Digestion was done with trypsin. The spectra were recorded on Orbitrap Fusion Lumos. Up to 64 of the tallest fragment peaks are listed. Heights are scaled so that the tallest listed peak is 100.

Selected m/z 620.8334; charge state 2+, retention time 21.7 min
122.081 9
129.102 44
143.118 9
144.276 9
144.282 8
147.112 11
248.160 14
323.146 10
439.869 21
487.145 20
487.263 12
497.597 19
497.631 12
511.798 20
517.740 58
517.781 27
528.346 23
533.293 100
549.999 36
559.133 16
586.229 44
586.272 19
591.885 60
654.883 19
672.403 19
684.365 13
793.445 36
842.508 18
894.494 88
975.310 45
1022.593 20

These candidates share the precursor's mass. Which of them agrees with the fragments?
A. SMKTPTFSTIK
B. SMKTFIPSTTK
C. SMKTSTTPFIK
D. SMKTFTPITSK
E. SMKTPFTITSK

B.

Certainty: 99%
What each peak is: 129.102 = y(1)-18, 147.112 = y(1), 248.160 = y(2), 511.798 = y(9)^2+, 533.293 = y(5), 793.445 = y(7), 894.494 = y(8), 1022.593 = y(9)